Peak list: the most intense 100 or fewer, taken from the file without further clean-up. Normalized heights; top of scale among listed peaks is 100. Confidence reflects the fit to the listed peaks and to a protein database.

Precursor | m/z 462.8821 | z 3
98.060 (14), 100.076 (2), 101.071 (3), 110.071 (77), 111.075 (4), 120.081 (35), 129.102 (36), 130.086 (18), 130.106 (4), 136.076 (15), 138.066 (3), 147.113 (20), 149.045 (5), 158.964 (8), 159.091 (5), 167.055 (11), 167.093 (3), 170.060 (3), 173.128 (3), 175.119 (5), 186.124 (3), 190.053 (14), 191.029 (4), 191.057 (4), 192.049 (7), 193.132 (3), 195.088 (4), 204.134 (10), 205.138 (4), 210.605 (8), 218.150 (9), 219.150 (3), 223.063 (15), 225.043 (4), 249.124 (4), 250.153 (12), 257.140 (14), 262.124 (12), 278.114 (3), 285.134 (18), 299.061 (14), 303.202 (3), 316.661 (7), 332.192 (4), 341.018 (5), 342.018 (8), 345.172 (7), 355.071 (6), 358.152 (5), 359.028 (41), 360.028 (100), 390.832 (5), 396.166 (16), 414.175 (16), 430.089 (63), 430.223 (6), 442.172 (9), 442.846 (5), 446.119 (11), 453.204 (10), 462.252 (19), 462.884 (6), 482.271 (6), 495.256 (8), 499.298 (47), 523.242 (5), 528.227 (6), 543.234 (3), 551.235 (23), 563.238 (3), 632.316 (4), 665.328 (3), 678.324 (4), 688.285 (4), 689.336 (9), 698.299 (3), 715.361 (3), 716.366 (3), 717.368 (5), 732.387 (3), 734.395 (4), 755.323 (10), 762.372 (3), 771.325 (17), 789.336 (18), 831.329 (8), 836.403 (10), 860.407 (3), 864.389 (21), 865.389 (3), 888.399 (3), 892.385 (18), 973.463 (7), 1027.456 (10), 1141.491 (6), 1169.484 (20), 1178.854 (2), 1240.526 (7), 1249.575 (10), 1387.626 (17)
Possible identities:
#1 HFEHFGHYNAK | 99%
Mods: none | Elemental formula: C65H83N19O16 | Calculated mass: 1385.6265 Da | Error: -1.5 ppm | Share of listed intensity explained: 43% | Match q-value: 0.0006 | Source protein: Uncharacterized protein (NVIE_027570, A0A060HKJ2) | Position in protein: 32-42 | Organism: Nitrososphaera viennensis | Precursor neutral mass: 1385.624 Da | Order taken from the database: none
Peak identities:
147.113 y1 +K
218.150 y2 +A
332.192 y3 +N
495.256 y4 +Y
632.316 y5 +H
316.661 y5++
689.336 y6 +G
345.172 y6++
836.403 y7 +F
973.463 y8 +H
1249.575 y10 +FE
285.134 b2 +HF
414.175 b3 +E
551.235 b4 +H
698.299 b5 +F
755.323 b6 +G
892.385 b7 +H
528.227 b8++ +Y
1169.484 b9 +N
1240.526 b10 +A
129.102 y1-H2O
130.086 y1-NH3
396.166 b3-H2O
257.140 a2
523.242 a4
864.389 a7
1141.491 a9
462.884 prec+++
358.152 internal GHY
110.071 imm. H
120.081 imm. F
136.076 imm. Y
111.075 imm. H M+1
130.106 y1-H2O M+1
865.389 a7 M+1

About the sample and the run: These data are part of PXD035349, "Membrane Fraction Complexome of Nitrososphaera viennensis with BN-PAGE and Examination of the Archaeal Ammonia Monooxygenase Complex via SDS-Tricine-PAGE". Taxonomy: Nitrososphaera viennensis EN76. Experimental condition: strain: EN76; material: membrane fraction; medium: freshwater medium with ammonium chloride and pyruvate; setting: continuous bioreactor culture; extract: n-dodecyl-beta-D-maltoside solubilised membrane proteins, gel bands. The sample was digested using trypsin. The experiment used Q Exactive HF as its mass spectrometer. Processing: isotope clusters collapsed and converted to charge 1; other peaks left as measured.